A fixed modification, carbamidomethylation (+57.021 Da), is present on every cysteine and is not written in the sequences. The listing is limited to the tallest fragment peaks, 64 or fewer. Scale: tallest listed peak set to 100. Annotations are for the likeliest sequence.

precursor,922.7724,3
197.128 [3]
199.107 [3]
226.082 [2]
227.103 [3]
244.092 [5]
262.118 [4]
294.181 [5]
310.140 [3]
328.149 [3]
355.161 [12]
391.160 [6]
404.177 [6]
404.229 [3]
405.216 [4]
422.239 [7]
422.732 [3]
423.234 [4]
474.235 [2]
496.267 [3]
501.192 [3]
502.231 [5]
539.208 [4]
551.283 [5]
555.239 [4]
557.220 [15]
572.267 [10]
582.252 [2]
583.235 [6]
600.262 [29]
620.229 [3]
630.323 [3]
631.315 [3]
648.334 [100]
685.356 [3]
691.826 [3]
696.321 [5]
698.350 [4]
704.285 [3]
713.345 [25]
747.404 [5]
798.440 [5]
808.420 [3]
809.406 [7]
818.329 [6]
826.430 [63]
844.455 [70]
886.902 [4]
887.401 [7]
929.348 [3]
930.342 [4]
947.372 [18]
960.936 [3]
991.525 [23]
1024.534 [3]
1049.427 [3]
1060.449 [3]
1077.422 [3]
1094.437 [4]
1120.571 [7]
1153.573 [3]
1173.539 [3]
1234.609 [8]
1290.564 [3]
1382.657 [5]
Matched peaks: 197.128 int. PV | 199.107 int. PT | 226.082 int. NE-H2O | 227.103 int. PE | 244.092 int. NE | 262.118 int. FN | 294.181 y2 | 310.140 int. PTE-H2O | 328.149 int. PTE | 355.161 int. PEQ | 391.160 int. FNE | 404.229 y3-H2O | 405.216 y3-NH3 | 422.239 y3 | 422.732 y7++ | 496.267 y8++ | 502.231 int. PEQF | 551.283 y4 | 557.220 int. PTEGGD | 630.323 y5-H2O | 631.315 y5-NH3 | 648.334 y5 | 698.350 int. PVPEQF | 747.404 y6 | 844.455 y7 | 960.936 y17-NH3++ | 991.525 y8 | 1120.571 y9 | 1234.609 y10
ID: [Acetyl]-SEMNVLIPTEGGDFNEFPVPEQFK
ID confidence: 90%
Other possibilities: none close
Modified residues: acetylation on the N-terminus | Theoretical neutral mass: 2765.2894 Da | Share of listed intensity explained: 55% | Backbone bonds with an ion: 9 of 23 | From protein: Adenylyl cyclase-associated protein 1 (CAP1, Q01518) | Taxon: Homo sapiens | Neutral mass: 2765.295 Da | Order not shown by the fragments: S1-F14, F23-K24

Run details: Species of origin: Homo sapiens. Sample conditions: run type: fraction series; strain: MHCC97H; material: cells; health: hepatocellular carcinoma; method: Q Exactive, data-dependent LC-MS/MS; fraction: fraction 6. Fragmentation | HCD.